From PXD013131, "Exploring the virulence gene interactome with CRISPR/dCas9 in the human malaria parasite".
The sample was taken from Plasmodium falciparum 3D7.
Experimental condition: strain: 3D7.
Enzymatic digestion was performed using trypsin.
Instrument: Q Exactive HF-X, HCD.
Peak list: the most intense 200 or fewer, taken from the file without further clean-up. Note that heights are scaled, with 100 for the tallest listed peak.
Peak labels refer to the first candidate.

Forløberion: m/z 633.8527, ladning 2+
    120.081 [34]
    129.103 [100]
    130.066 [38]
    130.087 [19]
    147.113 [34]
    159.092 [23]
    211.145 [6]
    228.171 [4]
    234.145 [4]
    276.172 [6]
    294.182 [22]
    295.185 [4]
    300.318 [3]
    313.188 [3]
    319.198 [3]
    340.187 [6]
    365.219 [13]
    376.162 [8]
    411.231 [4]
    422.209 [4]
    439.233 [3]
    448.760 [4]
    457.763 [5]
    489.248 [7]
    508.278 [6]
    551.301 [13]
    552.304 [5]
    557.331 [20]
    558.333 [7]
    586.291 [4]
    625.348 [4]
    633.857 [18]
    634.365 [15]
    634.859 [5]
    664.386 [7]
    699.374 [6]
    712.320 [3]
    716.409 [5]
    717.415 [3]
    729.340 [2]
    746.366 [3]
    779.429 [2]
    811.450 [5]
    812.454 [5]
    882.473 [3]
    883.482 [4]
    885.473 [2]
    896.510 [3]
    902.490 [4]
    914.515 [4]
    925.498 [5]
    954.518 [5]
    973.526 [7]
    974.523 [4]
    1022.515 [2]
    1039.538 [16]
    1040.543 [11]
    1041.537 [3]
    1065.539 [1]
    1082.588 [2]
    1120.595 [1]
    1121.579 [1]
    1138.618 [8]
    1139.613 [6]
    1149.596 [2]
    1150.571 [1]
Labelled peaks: y(1) = 147.113 | y(2) = 294.182 | y(3) = 365.219 | y(4) = 551.301 | y(5) = 664.386 | y(6) = 811.450 | y(7) = 925.498 | y(8) = 1039.538 | y(9) = 1138.618 | b(2) = 228.171 | b(6) = 716.409 | b(7) = 902.490 | b(8) = 973.526 | b(9) = 1120.595 | y(1)-H2O = 129.103 | y(1)-NH3 = 130.087 | y(2)-H2O = 276.172 | y(8)-NH3 = 1022.515 | y(9)-NH3 = 1121.579 | b(2)-NH3 = 211.145 | b(4)-NH3 = 439.233 | b(7)-NH3 = 885.473 | p-NH3 2+ = 625.348 | p 2+ = 633.857 | internal NNF = 376.162 | internal NNFL = 489.248 | imm F = 120.081 | imm W = 159.092 | y(2) isotope = 295.185 | y(4) isotope = 552.304 | b(6) isotope = 717.415 | y(6) isotope = 812.454 | b(8) isotope = 974.523 | y(8) isotope = 1040.543 | y(9) isotope = 1139.613
Leading candidate: KVNNFLWAFK
P(correct): 99%
Modifications: none | Mass error: -1.0 ppm | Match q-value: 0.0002 | Observed mass: 1265.691 Da | Residues the ladder does not order: none